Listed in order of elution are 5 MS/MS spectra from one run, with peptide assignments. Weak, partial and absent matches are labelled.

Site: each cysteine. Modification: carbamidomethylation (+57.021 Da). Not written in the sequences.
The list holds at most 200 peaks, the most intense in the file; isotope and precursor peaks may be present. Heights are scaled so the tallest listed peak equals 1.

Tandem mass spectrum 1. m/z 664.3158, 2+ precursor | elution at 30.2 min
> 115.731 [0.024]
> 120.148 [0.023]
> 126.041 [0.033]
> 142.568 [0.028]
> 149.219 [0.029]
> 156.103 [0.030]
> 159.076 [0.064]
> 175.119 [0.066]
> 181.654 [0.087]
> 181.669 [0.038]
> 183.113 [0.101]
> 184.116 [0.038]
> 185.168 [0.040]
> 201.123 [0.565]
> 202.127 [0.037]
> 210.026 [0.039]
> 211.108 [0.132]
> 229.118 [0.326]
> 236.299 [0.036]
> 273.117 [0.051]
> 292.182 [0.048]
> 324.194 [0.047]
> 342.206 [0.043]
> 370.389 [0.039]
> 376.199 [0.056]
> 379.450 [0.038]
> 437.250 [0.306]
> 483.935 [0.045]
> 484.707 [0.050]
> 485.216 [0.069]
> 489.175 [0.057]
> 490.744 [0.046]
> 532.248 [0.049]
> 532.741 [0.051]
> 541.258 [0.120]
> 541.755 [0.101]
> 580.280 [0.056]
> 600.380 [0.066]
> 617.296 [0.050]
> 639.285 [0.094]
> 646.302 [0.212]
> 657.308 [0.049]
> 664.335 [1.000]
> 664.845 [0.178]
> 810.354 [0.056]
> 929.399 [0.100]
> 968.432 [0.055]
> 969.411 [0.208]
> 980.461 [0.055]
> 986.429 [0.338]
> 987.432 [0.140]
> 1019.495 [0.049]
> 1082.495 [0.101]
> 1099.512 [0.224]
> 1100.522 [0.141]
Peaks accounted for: y10 = 929.399, y11 +G = 986.429, y12 +L = 1099.512, b2 +EV = 229.118, b3 +L = 342.206, b10^2+ = 490.744, y2-H2O = 159.076, y3-H2O = 273.117, y7-H2O = 639.285, y11-H2O = 968.432, y11-NH3 = 969.411, y11-H2O^2+ = 484.707, y12-NH3 = 1082.495, y12-H2O^2+ = 541.258, b2-H2O = 211.108, b3-H2O = 324.194, b11-H2O = 1019.495, a2 = 201.123, a2 iso1 = 202.127, y12-H2O^2+ iso1 = 541.755, y11 iso1 = 987.432, y12 iso1 = 1100.522
Proposed sequence: EVLGGQSHTAGNGT - 0.80; or something unlisted - 0.20

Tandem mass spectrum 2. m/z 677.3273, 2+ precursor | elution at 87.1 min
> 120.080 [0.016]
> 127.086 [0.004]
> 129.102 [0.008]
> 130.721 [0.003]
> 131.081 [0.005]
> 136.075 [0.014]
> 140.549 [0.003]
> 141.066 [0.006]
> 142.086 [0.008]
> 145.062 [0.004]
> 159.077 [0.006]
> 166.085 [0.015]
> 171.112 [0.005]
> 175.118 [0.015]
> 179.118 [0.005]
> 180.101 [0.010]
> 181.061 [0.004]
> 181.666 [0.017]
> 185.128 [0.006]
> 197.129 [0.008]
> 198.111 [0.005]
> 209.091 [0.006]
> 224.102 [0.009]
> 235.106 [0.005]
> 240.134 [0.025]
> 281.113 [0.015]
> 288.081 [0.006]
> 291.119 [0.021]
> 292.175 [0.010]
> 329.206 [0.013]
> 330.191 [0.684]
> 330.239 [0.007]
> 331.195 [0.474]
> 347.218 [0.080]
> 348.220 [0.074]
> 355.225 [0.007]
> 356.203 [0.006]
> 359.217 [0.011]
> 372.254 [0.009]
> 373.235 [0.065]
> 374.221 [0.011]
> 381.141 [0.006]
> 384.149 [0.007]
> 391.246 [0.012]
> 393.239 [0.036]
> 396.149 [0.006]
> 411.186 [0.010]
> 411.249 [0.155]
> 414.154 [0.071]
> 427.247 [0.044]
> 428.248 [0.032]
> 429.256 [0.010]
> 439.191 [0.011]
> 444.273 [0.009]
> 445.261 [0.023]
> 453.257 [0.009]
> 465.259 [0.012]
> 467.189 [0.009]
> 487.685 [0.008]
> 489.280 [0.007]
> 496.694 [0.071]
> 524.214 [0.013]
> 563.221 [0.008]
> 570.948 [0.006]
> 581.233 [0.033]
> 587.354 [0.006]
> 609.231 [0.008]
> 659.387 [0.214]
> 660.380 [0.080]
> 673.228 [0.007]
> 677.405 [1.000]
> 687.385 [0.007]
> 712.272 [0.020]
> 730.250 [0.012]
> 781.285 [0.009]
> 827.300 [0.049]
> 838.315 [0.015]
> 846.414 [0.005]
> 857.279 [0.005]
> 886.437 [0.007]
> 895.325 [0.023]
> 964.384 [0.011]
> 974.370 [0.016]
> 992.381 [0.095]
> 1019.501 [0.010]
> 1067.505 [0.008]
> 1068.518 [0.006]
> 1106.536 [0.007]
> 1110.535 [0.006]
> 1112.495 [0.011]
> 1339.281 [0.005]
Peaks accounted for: none
Proposed sequence: no confident match

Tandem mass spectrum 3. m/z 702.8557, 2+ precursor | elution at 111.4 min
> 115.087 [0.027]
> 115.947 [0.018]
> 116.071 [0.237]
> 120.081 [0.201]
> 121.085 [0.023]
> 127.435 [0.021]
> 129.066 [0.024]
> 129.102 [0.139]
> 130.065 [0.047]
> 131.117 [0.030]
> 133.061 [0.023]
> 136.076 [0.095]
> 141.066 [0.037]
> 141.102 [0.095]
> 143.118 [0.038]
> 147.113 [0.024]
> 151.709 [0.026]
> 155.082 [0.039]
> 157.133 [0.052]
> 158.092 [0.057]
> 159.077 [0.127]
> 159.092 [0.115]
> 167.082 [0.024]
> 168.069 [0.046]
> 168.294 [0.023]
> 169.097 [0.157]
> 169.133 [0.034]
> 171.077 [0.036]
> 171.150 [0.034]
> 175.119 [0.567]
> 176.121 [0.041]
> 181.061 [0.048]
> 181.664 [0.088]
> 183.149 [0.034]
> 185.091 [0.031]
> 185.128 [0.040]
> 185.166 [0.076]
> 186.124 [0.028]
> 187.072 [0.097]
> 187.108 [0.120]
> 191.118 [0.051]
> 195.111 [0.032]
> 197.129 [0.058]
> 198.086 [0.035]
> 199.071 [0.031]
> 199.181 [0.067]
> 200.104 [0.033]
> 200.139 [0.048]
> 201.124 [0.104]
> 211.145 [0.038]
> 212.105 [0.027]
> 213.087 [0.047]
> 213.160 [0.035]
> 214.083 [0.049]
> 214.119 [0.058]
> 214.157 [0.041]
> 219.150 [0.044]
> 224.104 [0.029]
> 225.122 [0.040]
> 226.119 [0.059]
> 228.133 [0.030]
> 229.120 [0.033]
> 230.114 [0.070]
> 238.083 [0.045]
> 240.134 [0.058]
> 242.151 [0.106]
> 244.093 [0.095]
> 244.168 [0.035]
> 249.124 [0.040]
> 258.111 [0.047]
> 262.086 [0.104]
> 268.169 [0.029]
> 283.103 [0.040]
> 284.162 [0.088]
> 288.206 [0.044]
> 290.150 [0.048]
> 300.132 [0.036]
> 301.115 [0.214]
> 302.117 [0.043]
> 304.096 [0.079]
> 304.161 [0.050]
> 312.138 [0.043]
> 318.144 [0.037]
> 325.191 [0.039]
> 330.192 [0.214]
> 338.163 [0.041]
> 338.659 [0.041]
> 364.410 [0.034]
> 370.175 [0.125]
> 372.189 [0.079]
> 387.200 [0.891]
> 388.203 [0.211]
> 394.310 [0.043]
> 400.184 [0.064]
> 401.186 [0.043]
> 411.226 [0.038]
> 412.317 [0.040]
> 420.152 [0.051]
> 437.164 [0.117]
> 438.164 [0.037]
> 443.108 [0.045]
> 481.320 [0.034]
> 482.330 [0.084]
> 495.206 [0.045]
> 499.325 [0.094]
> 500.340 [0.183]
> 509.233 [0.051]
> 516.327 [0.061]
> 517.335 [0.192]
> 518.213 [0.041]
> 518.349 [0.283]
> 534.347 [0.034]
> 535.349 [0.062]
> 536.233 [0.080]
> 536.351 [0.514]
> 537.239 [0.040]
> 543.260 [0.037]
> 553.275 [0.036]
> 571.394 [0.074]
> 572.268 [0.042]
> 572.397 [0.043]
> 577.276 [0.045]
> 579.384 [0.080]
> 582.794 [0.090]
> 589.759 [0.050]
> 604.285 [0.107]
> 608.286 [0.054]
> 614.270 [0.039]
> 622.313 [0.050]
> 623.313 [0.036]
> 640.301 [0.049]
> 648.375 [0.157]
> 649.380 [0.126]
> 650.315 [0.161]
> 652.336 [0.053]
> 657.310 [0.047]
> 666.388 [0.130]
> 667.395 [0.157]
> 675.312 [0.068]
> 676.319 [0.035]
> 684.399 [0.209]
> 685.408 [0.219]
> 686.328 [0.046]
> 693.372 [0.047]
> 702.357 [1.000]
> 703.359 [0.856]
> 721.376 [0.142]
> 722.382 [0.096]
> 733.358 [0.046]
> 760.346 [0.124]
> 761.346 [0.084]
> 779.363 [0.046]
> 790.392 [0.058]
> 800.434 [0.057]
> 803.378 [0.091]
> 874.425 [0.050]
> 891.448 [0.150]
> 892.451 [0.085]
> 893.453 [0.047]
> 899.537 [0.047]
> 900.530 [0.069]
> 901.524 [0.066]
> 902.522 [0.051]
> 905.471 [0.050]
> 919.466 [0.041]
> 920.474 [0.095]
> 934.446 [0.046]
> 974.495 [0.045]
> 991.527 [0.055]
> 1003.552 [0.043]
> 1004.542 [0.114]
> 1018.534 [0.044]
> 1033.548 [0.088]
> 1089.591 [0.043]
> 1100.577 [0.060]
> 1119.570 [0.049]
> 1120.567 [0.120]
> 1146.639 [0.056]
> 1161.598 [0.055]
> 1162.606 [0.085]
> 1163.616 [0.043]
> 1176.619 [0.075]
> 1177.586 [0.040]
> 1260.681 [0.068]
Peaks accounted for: none
Proposed sequence: none found

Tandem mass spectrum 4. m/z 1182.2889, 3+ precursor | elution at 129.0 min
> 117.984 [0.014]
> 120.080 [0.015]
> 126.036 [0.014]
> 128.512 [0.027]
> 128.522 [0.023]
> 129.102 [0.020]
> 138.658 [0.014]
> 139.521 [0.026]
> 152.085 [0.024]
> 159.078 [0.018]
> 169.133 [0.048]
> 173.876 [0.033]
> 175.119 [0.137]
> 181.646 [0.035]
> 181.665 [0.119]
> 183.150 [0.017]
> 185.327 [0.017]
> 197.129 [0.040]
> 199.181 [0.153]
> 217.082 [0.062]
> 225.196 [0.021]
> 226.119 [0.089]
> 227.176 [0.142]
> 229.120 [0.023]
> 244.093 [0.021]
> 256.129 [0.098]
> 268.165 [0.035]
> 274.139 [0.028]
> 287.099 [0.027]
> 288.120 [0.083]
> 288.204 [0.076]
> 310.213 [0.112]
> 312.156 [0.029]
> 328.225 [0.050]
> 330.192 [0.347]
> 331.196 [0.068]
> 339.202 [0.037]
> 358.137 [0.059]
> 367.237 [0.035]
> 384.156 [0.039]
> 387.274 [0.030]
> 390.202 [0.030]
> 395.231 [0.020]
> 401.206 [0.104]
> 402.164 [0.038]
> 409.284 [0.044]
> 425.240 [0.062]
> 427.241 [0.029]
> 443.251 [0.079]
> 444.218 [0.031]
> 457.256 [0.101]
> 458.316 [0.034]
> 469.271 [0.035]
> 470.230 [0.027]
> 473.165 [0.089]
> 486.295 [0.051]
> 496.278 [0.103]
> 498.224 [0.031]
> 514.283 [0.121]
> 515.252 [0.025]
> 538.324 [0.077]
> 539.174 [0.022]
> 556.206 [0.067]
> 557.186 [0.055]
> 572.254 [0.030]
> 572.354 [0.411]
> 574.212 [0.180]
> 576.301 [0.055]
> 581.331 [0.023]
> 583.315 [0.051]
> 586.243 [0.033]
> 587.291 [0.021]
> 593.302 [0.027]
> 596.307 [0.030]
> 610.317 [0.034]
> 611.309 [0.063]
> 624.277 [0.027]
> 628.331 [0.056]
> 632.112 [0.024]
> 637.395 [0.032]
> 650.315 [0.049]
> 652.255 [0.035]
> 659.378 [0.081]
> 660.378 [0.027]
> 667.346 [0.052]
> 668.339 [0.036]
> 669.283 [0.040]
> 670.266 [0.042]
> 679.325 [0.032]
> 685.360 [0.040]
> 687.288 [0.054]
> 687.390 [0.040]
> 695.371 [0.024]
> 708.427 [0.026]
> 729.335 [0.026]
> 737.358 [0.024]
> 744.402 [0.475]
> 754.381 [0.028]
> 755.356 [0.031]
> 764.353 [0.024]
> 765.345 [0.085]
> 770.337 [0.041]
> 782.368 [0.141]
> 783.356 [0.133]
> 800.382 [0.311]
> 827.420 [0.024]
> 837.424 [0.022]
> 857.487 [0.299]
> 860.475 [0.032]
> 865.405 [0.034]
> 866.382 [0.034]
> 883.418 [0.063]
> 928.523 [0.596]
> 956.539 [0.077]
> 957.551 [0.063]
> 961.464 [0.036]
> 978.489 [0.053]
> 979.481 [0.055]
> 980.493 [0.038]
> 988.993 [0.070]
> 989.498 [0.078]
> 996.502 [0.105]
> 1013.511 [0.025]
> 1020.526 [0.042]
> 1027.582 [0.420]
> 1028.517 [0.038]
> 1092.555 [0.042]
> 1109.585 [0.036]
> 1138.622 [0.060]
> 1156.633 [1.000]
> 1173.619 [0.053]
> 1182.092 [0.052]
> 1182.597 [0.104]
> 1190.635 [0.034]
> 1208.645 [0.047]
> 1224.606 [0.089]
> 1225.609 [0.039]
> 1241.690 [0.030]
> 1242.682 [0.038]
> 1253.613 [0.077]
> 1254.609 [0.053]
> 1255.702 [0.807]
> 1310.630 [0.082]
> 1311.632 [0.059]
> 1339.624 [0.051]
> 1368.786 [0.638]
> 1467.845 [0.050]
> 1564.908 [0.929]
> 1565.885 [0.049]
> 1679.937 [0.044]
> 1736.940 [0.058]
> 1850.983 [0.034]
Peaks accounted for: none
Proposed sequence: unassigned
Seems to contain ions of: LLTDANGDPVLVEVALGDNAVLR [z=2] - y1 = 175.119, b2 = 227.176, y2 = 288.204, b3 = 328.225, y3 = 387.274, b4 = 443.251, b5 = 514.283, y5 = 572.354, b6 = 628.331, y7 = 744.402, b8 = 800.382, y8 = 857.487, y9 = 928.523, b10 = 996.502, y10 = 1027.582, b11 = 1109.585, y11 = 1156.633, b12 = 1208.645, y12 = 1255.702, y13 = 1368.786, y14 = 1467.845, y15 = 1564.908, y16 = 1679.937

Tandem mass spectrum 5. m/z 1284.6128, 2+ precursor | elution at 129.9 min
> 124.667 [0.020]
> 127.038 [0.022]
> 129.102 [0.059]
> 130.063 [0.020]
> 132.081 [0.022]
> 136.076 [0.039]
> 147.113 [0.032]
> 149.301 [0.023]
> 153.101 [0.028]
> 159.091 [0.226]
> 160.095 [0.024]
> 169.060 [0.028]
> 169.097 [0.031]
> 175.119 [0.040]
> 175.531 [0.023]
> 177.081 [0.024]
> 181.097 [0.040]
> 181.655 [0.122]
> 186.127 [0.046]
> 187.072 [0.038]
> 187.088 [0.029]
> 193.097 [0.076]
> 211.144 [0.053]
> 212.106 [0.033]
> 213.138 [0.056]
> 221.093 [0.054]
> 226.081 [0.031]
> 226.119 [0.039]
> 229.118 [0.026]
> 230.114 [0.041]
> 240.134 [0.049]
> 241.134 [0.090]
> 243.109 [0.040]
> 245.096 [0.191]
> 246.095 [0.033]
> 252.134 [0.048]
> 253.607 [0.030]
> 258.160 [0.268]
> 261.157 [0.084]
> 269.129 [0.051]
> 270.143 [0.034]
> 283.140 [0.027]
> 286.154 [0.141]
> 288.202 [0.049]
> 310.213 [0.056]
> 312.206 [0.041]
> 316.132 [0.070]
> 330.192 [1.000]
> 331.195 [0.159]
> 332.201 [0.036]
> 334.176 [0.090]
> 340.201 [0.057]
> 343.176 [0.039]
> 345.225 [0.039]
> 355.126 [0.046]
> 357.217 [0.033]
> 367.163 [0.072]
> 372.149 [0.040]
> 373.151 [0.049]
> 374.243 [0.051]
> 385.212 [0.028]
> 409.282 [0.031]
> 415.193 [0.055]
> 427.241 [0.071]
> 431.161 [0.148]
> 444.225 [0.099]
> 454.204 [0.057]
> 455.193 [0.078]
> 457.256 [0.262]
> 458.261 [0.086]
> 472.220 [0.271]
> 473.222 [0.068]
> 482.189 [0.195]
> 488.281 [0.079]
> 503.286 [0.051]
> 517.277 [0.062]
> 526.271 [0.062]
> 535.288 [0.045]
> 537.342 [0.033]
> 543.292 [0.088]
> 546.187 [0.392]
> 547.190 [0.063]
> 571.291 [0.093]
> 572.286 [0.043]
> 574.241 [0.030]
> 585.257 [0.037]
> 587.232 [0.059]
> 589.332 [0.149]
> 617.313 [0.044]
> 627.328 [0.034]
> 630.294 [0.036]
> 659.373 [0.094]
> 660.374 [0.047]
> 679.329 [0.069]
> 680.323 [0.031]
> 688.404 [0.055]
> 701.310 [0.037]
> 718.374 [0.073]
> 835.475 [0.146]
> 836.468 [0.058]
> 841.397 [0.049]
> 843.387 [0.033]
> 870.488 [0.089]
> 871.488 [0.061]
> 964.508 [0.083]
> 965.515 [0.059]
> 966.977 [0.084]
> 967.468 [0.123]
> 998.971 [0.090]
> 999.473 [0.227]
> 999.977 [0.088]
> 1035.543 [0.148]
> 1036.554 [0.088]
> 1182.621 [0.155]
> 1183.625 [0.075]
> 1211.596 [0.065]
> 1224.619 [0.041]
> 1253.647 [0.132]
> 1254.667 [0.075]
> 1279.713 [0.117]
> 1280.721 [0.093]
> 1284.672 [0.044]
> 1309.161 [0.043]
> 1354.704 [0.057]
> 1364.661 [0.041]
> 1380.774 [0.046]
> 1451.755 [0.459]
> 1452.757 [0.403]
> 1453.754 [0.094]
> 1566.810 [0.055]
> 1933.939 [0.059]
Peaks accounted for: none
Proposed sequence: unknown

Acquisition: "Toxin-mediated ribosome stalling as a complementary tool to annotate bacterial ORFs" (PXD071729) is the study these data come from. Source organism: Mycobacterium tuberculosis H37Rv. The protease used was trypsin. Spectra from Orbitrap Eclipse.